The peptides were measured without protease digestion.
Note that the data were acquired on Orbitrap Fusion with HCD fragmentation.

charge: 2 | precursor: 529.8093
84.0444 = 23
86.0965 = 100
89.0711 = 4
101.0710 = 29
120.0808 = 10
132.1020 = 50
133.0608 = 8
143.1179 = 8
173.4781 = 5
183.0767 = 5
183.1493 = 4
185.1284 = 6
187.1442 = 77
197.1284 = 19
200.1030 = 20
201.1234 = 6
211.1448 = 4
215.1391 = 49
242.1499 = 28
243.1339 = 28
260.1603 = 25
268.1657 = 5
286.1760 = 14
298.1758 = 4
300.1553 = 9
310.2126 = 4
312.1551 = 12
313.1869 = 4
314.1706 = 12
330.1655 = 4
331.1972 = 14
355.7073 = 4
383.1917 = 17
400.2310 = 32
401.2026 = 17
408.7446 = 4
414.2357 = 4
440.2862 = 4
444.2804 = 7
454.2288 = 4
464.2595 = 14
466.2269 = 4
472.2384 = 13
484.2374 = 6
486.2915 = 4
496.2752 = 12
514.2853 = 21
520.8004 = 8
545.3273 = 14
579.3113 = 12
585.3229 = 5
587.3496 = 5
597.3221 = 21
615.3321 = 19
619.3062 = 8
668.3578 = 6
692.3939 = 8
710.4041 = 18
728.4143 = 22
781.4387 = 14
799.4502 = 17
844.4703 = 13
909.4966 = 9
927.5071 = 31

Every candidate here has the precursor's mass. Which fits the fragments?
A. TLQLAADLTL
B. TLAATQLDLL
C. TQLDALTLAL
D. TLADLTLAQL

D, which is TLADLTLAQL.

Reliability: 0.99
Assignments: 86.0965 immonium L/I; 187.1442 a2; 132.1020 y1; 215.1391 b2; 927.5071 b9; 101.0710 immonium Q; 243.1339 y2-NH3; 242.1499 y2-H2O; 260.1603 y2; 84.0444 immonium Q-NH3; 728.4143 b7; 514.2853 b5; 597.3221 b6-H2O; 200.1030 internal AQ; 615.3321 b6; 197.1284 b2-H2O; 710.4041 b7-H2O; 383.1917 b4-H2O; 401.2026 b4; 799.4502 b8; 331.1972 y3; 286.1760 b3; 545.3273 y5; 781.4387 b8-H2O; 844.4703 y8; 496.2752 b5-H2O; 312.1551 internal DLT-H2O; 314.1706 y3-NH3; 300.1553 internal LAD; 909.4966 b9-H2O; 520.8004 p-H2O++; 444.2804 y4; 185.1284 internal LA; 268.1657 b3-H2O; 414.2357 internal TLAQ; 486.2915 a5; 330.1655 internal DLT; 313.1869 y3-H2O